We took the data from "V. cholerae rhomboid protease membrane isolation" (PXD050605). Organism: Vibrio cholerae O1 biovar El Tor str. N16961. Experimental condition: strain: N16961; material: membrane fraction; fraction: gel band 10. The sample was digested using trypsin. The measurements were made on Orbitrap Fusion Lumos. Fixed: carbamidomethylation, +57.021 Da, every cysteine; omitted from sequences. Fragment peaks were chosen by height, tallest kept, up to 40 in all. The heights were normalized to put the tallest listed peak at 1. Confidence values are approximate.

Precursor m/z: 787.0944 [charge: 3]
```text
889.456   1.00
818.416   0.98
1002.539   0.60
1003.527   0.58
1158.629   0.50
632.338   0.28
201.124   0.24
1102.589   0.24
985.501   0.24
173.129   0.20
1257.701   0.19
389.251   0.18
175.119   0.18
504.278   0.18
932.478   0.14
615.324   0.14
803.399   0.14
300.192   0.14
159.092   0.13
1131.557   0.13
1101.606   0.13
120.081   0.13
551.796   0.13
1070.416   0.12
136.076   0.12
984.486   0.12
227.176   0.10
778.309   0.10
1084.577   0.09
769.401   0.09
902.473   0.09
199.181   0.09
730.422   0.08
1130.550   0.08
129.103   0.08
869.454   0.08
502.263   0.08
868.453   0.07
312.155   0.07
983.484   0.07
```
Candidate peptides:
* TVVVM[Oxidation]LASDAVVGVIAWQDTLR (0.99)
Modified residues: oxidation on M5
Calculated monoisotopic mass: 2358.2617 Da
Taxon: Vibrio cholerae
Precursor neutral mass: 2358.261 Da
Interpreted peaks:
y1 175.119
y3 389.251
y4 504.278
y5 632.338
y6 818.416
y7 889.456
y8 1002.539
y9 1101.606
y10 1158.629
y11 1257.701
b2 201.124
b3 300.192
b7 730.422
b9 932.478
b11 1102.589
b10-H2O 985.501
b11-H2O 1084.577
a2 173.129
Imm-W 159.092